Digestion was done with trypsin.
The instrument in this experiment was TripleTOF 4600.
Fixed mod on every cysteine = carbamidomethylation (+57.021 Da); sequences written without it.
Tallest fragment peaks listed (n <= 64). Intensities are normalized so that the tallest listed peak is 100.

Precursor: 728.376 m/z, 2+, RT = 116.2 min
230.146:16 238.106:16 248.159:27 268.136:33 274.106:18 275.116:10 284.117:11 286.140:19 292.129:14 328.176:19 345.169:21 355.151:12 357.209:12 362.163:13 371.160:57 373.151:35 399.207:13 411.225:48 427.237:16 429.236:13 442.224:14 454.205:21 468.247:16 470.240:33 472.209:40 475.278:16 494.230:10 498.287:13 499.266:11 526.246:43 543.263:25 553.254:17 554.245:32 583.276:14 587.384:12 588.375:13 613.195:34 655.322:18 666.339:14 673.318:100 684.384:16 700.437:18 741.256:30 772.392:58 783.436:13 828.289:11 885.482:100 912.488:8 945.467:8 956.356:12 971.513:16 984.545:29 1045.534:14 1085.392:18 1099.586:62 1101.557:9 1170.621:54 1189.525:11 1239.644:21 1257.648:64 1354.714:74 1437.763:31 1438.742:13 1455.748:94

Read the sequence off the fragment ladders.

The neutral mass calculated from the precursor m/z 728.376 and charge 2+ is 1454.737 Da.

y series from the C-terminal end, starting value H2O + H+ (19.018):
y2 248.159: +229.141 = perhaps K + T (order unknown)
y3 411.225: +163.066 = Y
y4 526.246: +115.021 = D
y5 673.318: +147.072 = F
y6 772.392: +99.074 = V
y7 885.482: +113.090 = L/I
y8 984.545: +99.063 = V
y9 1099.586: +115.041 = D
y10 1170.621: +71.035 = A
y11 1257.648: +87.027 = S
y12 1354.714: +97.066 = P
Between the last y ion and the whole peptide (MH+): 101.03 = T

b ladder from the N-terminus, baseline proton = 1.007:
b? 286.140: +285.133 = perhaps E + R, or V + W (order unknown)
b? 472.209: +186.069 = perhaps W, or A + D, or E + G (order unknown)
b? 783.436: +311.227 = residues not identified by this step
b? 1045.534: +262.098 = perhaps D + F, or M + M (order unknown)
Remainder from the last b ion to MH+ minus water: 392.20 = residues not identified by this step

So far the sequence reads TPSADVLVFDY[229.141 Da], with masses in place of the unread parts. L is written for L/I.

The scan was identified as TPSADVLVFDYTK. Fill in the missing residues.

The gap of 229.141 is TK, calculated 229.143.
Its calculated mass is 1454.729 Da, and the precursor gives 1454.737.

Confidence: high, 99%
Annotation: 248.159 is y(2) +TK, 411.225 is y(3) +Y, 526.246 is y(4) +D, 673.318 is y(5) +F, 772.392 is y(6) +V, 885.482 is y(7) +L, 984.545 is y(8) +V, 1099.586 is y(9) +D, 1170.621 is y(10) +A, 1257.648 is y(11) +S, 1354.714 is y(12) +P, 286.140 is b(3) +TPS, 472.209 is b(5) +AD, 783.436 is b(8) +VLV, 1045.534 is b(10) +FD, 230.146 is y(2)-H2O, 655.322 is y(5)-H2O, 1239.644 is y(11)-H2O, 268.136 is b(3)-H2O, 454.205 is b(5)-H2O, 553.254 is b(6)-H2O, 666.339 is b(7)-H2O, 912.488 is b(9)-H2O, 1455.748 is prec, 274.106 is int. SAD, 371.160 is int. PSAD